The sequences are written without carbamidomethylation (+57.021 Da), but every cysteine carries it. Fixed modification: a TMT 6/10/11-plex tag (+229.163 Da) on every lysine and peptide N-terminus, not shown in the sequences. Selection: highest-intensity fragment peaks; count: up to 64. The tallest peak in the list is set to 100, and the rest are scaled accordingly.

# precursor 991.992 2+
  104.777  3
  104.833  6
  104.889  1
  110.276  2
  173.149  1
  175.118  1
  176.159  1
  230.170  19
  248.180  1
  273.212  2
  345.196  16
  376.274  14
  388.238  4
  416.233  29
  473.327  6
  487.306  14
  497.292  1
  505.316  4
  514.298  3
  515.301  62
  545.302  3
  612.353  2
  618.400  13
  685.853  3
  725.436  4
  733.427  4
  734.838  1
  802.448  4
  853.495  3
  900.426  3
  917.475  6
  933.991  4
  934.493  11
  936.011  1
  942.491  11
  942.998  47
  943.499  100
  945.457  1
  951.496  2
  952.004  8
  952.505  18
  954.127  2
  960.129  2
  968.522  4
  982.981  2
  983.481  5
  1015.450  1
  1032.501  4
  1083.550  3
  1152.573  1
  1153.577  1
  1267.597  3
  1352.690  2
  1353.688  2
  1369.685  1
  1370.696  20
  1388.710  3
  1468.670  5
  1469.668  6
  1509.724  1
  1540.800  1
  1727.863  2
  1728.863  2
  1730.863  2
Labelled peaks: [(376.274, "y1"), (505.316, "y2"), (618.400, "y3"), (733.427, "y4"), (900.426, "y5"), (1015.450, "y6"), (1468.670, "y10"), (734.838, "y10++"), (345.196, "b1"), (416.233, "b2"), (515.301, "b3"), (612.353, "b4"), (725.436, "b5"), (853.495, "b6"), (968.522, "b7"), (1083.550, "b8"), (802.448, "y5-H3PO4"), (917.475, "y6-H3PO4"), (1032.501, "y7-H3PO4"), (1370.696, "y10-H3PO4"), (685.853, "y10-H3PO4++"), (1540.800, "y12-H3PO4"), (497.292, "b3-H2O"), (951.496, "b7-NH3"), (1152.573, "b9-H3PO4"), (1267.597, "b10-H3PO4"), (1509.724, "b12-H3PO4"), (388.238, "a2"), (487.306, "a3"), (942.998, "precursor-H3PO4++"), (982.981, "precursor-H2O++"), (983.481, "precursor-NH3++"), (230.170, "whole tag"), (943.499, "precursor-H3PO4++ isotope"), (1153.577, "b9-H3PO4 isotope"), (1469.668, "y10 isotope")]
Sequence: DAVPLQDDS(ph)DLEK [firm]
Modifications: phosphorylation on S9; Chemical formula: C76[13C]8H138N17[15N]2O33P; Monoisotopic mass: 1981.9651 Da; Bonds covered: 12 of 12; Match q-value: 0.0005; Protein match: Dynein, cytoplasmic 1, intermediate chain 2a (dync1i2a, E7F6H7); Protein positions: 42-54; Protein's organism: Danio rerio; Precursor neutral mass: 1981.969 Da

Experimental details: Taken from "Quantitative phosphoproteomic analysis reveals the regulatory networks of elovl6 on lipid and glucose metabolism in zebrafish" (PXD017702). Species sampled: Danio rerio. Liver lysis in 8 M urea, trypsin digestion, TMT labelling and pooling, high-pH reverse-phase fractionation into 6 fractions, IMAC phosphopeptide enrichment; nanoLC (EASY-nLC 1000) Q Exactive Plus DDA, HCD. Recorded for this sample: material: liver; extract: IMAC phosphopeptide enrichment; tmt mix: wild type and elovl6 knockout livers. Proteins were subjected to digestion with trypsin. Precursors were fragmented using HCD; instrument: Q Exactive Plus.